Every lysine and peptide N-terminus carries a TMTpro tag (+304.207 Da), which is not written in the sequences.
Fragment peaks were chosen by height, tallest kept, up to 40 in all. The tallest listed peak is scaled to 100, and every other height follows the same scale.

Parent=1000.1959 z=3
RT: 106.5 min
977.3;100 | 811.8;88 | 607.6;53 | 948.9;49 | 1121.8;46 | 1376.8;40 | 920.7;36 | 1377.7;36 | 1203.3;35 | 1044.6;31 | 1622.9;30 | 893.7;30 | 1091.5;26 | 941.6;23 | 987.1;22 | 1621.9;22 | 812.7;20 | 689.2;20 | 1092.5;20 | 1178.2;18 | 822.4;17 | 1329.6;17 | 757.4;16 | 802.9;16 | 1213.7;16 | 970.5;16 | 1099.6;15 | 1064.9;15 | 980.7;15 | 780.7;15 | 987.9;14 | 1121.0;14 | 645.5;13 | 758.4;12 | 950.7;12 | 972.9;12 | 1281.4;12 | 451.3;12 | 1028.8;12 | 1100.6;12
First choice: HVPVVYVDYPGPASLTQIYGTFNR isolated at M+1
Confidence: likely
Precursor neutral mass: 2997.566 Da (M+1 peak)
Peak labels:
b8 2+: 607.6
b9 2+: 689.2
y6: 757.4
y15 2+: 811.8
b14 2+: 893.7
y17 2+: 950.7
b17 2+: 1064.9
y9: 1099.6
y9 iso1: 1100.6
b18 2+: 1121.0
b8: 1213.7
b9: 1376.8
b9 iso1: 1377.7
y15: 1621.9

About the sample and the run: This sample is of Homo sapiens origin. HEK293T cells were subjected to Torin1 treatment or withdrawal of single amino acids, and newly synthesized proteins were labelled with azidohomoalanine, enriched on streptavidin and quantified by TMTpro 16plex. Experimental condition: strain: HEK293T; material: cultured cells; extract: AHA-labelled newly synthesized proteins, streptavidin enrichment. enzyme=trypsin. Run on Orbitrap Fusion Lumos, fragmented with CID. Fragment masses are of low resolution, good to about 0.5 m/z.